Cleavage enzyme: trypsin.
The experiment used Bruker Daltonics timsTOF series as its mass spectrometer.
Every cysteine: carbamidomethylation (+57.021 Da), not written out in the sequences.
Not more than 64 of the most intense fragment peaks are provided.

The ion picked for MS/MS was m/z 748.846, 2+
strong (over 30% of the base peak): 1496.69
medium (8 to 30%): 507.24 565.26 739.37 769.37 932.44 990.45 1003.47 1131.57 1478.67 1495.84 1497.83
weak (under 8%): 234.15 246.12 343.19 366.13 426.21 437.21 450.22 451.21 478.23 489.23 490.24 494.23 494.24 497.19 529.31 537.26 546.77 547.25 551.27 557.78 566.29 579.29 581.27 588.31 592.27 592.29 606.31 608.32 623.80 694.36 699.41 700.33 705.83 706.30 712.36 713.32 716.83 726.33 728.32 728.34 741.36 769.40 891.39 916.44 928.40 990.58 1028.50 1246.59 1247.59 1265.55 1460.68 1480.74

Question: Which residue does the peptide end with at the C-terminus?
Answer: Lysine, symbol K.

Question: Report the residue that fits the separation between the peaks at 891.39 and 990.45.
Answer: Gap of 99.06 observed, consistent with residue mass 99.07 for valine (V).

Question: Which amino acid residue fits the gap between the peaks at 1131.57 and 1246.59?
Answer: They sit 115.02 apart, and that matches aspartate (D) (residue mass 115.03).

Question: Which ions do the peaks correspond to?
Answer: 450.22 -> y(4), 507.24 -> y(5), 606.31 -> y(6), 769.37 -> y(7), 932.44 -> y(8), 1003.47 -> y(9), 1131.57 -> y(10), 566.29 -> y(10)^2+, 1246.59 -> y(11), 623.80 -> y(11)^2+, 366.13 -> b(3), 494.23 -> b(4), 565.26 -> b(5), 728.32 -> b(6), 891.39 -> b(7), 990.45 -> b(8), 489.23 -> y(5)-18, 588.31 -> y(6)-18, 557.78 -> y(10)-17^2+, 547.25 -> b(5)-18, 537.26 -> a(5), 700.33 -> a(6), 1496.69 -> precursor, 478.23 -> int(YDKA), 1247.59 -> y(11) 13C

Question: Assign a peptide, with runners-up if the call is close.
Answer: SYDKAYYVGTDSK - 0.99

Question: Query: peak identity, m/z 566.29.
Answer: m/z 566.29 is assigned as y(10)^2+, that is, the last 10 residues (KAYYVGTDSK), charge 2+.